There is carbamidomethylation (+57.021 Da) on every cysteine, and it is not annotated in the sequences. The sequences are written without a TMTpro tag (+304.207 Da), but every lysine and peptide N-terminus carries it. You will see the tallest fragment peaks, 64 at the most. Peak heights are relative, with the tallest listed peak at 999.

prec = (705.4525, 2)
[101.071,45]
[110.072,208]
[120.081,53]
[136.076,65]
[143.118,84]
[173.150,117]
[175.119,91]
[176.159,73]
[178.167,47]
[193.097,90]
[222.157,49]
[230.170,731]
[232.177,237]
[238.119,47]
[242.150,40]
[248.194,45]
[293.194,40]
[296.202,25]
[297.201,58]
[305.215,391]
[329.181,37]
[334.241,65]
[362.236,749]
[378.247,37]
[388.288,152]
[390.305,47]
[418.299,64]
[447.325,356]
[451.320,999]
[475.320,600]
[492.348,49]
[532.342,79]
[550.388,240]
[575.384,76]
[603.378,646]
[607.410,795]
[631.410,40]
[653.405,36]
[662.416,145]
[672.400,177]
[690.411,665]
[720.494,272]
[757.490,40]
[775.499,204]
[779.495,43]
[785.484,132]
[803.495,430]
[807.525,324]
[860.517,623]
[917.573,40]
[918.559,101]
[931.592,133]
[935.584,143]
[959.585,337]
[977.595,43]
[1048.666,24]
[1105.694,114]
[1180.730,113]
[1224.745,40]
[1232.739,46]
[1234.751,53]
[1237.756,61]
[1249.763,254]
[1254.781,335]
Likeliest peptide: GIQSLGVK
Estimated probability: 99%
Other possibilities: -
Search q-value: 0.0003 | Taxon: Homo sapiens | Precursor neutral mass: 1408.890 Da | Order not shown by the fragments: none
Ions assigned: 101.071 is immonium Q; 242.150 is IQ internal; 305.215 is tag ion; 329.181 is IQS internal; 334.241 is a1; 362.236 is b1; 447.325 is a2; 451.320 is y1; 475.320 is b2; 550.388 is y2; 575.384 is a3; 603.378 is b3; 607.410 is y3; 662.416 is a4; 672.400 is b4-H2O; 690.411 is b4; 720.494 is y4; 775.499 is a5; 785.484 is b5-H2O; 803.495 is b5; 807.525 is y5; 860.517 is b6; 917.573 is y6-H2O; 918.559 is y6-NH3; 931.592 is a7; 935.584 is y6; 959.585 is b7; 1048.666 is y7

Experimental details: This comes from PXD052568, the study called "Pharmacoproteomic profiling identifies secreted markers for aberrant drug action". The sample originates from Homo sapiens. Recorded for this sample: strain: HepaRG. The protease used was trypsin.